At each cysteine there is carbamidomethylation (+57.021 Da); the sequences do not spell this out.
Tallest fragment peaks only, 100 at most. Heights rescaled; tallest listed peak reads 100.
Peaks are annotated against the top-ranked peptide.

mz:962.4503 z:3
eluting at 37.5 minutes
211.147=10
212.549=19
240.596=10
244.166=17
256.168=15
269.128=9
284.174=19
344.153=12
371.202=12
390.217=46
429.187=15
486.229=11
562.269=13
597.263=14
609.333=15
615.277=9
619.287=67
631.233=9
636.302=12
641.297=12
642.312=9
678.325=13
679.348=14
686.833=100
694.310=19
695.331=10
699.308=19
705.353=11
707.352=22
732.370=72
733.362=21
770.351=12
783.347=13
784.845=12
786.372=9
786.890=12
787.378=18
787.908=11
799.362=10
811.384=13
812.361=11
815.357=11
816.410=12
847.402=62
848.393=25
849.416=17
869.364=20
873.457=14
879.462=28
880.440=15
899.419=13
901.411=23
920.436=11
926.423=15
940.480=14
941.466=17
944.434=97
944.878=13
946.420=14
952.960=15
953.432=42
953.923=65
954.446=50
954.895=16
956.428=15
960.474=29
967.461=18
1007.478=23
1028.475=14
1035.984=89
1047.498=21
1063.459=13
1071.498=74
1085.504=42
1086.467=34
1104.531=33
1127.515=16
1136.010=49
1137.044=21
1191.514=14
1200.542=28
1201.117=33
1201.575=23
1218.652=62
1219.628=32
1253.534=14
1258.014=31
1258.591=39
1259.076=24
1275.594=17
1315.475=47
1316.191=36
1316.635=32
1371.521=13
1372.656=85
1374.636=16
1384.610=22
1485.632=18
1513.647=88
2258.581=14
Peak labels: y4 = 390.217; y6 = 562.269; y7 = 619.287; y8 = 732.370; y9 = 847.402; y10 = 960.474; y11 = 1047.498; y12 = 1104.531; y14 = 1275.594; y15 = 1372.656; y15^2 = 686.833; y21^2 = 1007.478; y22^2 = 1035.984; y23^2 = 1071.498; y24^2 = 1136.010; y25^2 = 1200.542; b3 = 256.168; b4 = 371.202; b5 = 486.229; b6 = 615.277; b8 = 815.357; b11 = 1085.504; b14 = 1384.610; b15 = 1513.647; y13-NH3 = 1201.575; y14-NH3 = 1258.591; y15-NH3^2 = 678.325; y24-NH3^2 = 1127.515; b6-H2O = 597.263; b20-NH3^2 = 954.895; parent-H2O^3 = 956.428; internal PGN = 269.128
Top candidate: AALDDEEAGGRPAMEPGNGSLDLGGDSAGR
Confidence in the match: 99%
PTMs: none
Theoretical neutral mass: 2884.2893 Da
Bond coverage: 19 of 29
Protein: Heterogeneous nuclear ribonucleoprotein U (HNRNPU, Q00839)
Location: 40-69
Organism: Homo sapiens
Peptide ends: one end was not made by the enzyme

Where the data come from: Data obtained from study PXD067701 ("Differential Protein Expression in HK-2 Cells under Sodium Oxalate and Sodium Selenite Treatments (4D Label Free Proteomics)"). Source organism: Homo sapiens. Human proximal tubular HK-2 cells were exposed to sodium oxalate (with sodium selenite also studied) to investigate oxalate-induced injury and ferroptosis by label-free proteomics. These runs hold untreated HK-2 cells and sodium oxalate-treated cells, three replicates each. Sample details: strain: HK-2; material: cells. The proteins were cleaved with trypsin. Which instrument and fragmentation? Q Exactive and HCD.